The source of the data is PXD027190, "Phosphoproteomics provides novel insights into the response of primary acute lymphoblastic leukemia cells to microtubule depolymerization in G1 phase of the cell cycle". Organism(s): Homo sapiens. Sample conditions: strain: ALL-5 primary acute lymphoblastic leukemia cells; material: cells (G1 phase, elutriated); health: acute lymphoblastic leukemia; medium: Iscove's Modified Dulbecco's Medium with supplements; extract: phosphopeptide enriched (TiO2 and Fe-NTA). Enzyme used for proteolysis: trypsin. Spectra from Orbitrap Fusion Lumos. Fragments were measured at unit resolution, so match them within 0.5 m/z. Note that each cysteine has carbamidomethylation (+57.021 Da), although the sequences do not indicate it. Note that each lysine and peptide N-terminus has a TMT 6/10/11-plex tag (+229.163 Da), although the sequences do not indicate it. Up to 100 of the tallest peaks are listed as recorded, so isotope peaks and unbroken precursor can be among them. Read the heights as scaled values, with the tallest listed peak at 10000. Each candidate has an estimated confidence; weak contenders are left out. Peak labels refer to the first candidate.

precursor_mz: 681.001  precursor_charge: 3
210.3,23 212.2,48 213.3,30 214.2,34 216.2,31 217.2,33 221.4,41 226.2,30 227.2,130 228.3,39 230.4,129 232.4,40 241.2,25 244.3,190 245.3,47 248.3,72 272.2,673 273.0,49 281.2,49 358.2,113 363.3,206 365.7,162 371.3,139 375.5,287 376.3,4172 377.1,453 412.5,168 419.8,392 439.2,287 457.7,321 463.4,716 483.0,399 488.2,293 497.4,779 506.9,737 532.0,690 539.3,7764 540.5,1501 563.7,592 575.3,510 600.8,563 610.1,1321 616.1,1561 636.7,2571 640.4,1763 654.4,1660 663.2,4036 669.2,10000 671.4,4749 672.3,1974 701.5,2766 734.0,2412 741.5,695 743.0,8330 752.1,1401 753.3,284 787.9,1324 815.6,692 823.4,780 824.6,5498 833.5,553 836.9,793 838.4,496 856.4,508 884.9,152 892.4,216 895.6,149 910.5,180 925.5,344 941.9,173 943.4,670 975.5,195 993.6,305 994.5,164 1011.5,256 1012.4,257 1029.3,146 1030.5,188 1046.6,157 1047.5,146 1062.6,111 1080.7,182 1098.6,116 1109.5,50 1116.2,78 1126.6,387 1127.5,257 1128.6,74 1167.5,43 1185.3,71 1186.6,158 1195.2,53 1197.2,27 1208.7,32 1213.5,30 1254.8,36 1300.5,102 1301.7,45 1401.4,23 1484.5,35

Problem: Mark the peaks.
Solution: 376.3 is y1 +K | 539.3 is y2 +Y | 640.4 is y3 +T | 741.5 is y4 +T | 856.4 is y5 +D | 943.4 is y6 +S | 610.1 is y9^2 +STS | 823.4 is b5 | 1011.5 is b7 +ST | 701.5 is b11^2 | 752.1 is b12^2 +T | 838.4 is y5-H2O | 925.5 is y6-H2O | 600.8 is y9-H2O^2 | 892.4 is b6-H2O | 993.6 is b7-H2O | 457.7 is b7-H3PO4^2 | 497.4 is b7-H2O^2 | 743.0 is b12-H2O^2 | 824.6 is b13-H2O^2 | 377.1 is y1 isotope | 540.5 is y2 isotope | 994.5 is b7-H2O isotope

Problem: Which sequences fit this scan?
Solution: QLS[+79.9663]GQSTSSDTTYK, probability 0.98

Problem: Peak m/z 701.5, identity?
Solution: m/z 701.5 = b11^2; the first 11 residues (QLSGQSTSSDT), charge 2+.

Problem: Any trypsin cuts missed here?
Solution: None were missed.

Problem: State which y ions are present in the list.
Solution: y1, y2, y3, y4, y5, y6 and y9.